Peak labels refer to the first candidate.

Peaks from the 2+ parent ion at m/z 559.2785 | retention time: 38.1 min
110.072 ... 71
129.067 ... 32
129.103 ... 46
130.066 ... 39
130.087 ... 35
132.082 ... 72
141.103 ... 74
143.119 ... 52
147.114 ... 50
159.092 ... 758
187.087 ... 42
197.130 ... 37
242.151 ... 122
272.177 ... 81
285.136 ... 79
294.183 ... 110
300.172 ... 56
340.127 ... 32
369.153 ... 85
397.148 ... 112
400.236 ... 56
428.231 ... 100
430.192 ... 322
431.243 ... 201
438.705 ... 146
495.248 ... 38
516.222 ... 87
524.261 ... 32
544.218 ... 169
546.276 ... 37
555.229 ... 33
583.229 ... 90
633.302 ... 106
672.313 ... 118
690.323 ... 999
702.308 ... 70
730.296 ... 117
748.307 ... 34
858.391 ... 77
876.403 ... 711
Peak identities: 147.114 is y1 +K | 294.183 is y2 +F | 431.243 is y3 +H | 633.302 is y5 +SD | 690.323 is y6 +G | 876.403 is y7 +W | 438.705 is y7++ | 495.248 is y8++ +L | 129.067 is b2 +AG | 242.151 is b3 +L | 428.231 is b4 +W | 129.103 is y1-H2O | 130.087 is y1-NH3 | 672.313 is y6-H2O | 858.391 is y7-H2O | 430.192 is y7-NH3++ | 400.236 is a4 | 272.177 is internal-LW-CO | 285.136 is internal-HF | 300.172 is internal-LW | 340.127 is internal-SDH | 397.148 is internal-GSDH | 110.072 is H immonium | 159.092 is W immonium
Top candidate: AGLWGSDHFK
Confidence: firm, 99%
Calculated mass: 1116.5352 Da
Precursor mass error: +6.4 ppm
Intensity explained: 81%
Bonds covered: 7 of 9
Organism: Homo sapiens
Precursor neutral mass: 1116.542 Da
Stretches of unproven order: A1-G2, S6-D7

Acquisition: Source species: Homo sapiens. Fragmentation technique: HCD.